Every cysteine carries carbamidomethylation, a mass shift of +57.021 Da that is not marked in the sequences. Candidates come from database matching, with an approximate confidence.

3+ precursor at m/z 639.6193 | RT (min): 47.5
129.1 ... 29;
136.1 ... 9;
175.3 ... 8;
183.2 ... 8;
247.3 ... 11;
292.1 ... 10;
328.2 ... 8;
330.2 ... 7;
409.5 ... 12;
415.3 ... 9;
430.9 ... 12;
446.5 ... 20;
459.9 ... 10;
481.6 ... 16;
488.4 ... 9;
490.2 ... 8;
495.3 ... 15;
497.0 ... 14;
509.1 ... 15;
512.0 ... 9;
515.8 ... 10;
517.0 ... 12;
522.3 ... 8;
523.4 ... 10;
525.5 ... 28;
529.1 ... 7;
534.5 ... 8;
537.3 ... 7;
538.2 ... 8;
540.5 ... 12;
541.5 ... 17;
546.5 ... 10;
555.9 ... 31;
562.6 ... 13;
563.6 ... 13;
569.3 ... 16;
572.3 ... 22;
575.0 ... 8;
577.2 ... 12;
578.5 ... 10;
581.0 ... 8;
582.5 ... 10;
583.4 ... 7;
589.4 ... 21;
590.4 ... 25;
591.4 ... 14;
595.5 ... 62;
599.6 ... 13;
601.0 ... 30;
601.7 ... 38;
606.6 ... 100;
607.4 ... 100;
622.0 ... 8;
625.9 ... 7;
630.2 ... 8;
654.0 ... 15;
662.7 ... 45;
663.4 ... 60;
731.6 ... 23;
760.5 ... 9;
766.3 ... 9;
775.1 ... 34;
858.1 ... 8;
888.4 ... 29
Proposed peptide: NS[+79.9663]SSHLTSYNSGRPSSR (prob. 60%); NSS[+79.9663]SHLTSYNSGRPSSR (prob. 30%); NSSS[+79.9663]HLTSYNSGRPSSR (prob. 5%)
Localization is not certain.
Source protein: SNF1-activating kinase 1 (SAK1, P38990)
Organism: Saccharomyces cerevisiae
Peak labels (top candidate): 136.1 -> Y immonium | 330.2 -> y6^2+ | 430.9 -> y8^2+ | 529.1 -> b9^2+ | 537.3 -> b10-H3PO4^2+ | 555.9 -> y10^2+ | 581.0 -> b11-H3PO4^2+ | 601.7 -> y16^3+ | 606.6 -> y11^2+ | 630.2 -> b11^2+ | 662.7 -> y12^2+ | 731.6 -> y13^2+ | 775.1 -> y14^2+

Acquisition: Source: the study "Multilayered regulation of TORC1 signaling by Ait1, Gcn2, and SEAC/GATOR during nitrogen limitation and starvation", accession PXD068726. The sample was obtained from Saccharomyces cerevisiae. Enzyme: trypsin. Acquisition was done on Orbitrap Fusion Lumos. Fragment masses are of low resolution, good to about 0.5 m/z.